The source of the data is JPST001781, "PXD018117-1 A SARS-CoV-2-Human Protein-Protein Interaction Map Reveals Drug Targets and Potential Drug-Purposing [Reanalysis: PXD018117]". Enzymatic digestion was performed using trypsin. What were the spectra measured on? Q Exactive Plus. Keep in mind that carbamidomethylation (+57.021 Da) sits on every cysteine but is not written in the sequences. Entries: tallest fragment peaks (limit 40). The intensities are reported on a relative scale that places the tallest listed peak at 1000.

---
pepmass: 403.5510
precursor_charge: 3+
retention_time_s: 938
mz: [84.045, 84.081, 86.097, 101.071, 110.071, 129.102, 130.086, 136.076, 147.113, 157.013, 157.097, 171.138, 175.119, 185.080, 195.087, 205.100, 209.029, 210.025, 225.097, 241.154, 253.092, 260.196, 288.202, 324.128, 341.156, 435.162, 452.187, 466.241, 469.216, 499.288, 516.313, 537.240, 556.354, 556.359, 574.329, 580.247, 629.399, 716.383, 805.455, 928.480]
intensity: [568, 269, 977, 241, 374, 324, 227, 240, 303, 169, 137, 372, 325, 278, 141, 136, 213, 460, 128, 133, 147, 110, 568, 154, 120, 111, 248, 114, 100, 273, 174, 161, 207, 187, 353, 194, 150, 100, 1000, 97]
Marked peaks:
147.113  y1
260.196  y2
516.313  y4
629.399  y5
253.092  b2
324.128  b3
452.187  b4
580.247  b5
129.102  y1-H2O
130.086  y1-NH3
499.288  y4-NH3
435.162  b4-NH3
225.097  a2
84.045  Q-NH3 immonium
84.081  K-NH3 immonium
86.097  L/I immonium
101.071  Q immonium
110.071  H immonium
Hits:
1. HDAQQLQQLK [very high, 99%]
Modified residues: none; Formula: C51H85N17O17; Explained intensity: 47%; Cleavages seen: 7 of 9; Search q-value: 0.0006; Measured neutral mass: 1207.631 Da